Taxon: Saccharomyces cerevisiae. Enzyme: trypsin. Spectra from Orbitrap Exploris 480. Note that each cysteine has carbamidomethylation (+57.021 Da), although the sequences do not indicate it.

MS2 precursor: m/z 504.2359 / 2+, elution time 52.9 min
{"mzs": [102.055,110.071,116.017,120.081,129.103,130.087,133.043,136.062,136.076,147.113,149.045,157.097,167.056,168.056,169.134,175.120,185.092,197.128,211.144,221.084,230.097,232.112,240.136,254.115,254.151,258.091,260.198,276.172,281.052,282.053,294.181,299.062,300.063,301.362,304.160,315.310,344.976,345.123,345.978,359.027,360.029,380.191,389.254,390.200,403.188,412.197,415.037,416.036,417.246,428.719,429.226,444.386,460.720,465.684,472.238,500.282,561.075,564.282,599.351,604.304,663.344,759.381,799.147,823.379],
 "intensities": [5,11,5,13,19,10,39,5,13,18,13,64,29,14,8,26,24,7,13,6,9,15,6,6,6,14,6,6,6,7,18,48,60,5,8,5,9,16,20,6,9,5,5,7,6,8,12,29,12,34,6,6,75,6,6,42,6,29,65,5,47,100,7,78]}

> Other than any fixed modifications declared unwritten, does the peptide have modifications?
Yes, the peptide carries oxidation on M5.

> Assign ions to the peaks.
y1 +R at 175.120, y2 +E at 304.160, y3 +I at 417.246, y4 +M[Oxidation] at 564.282, y5 +V at 663.344, y6 +C at 823.379, y6^2 at 412.197, y7^2 +P at 460.720, b2 +SP at 185.092, b3 +C at 345.123, y4-64 at 500.282, y5-64 at 599.351, y6-64 at 759.381, y6-18^2 at 403.188, y7-64^2 at 428.719, a2 at 157.097, prec-64^2 at 472.238, imm. E at 102.055, imm. C(cam) at 133.043

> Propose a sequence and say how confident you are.
SPCVM[Oxidation]IER [high, 99%]

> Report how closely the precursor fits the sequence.
m/z (calc) = 504.2361; error = -0.3 ppm.

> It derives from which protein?
Mitochondrial protein PET191 (PET191, Q02772), residues 19 to 26.

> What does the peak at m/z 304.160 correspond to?
What appears at m/z 304.160 is y2, namely the last 2 residues (ER), charge 1+.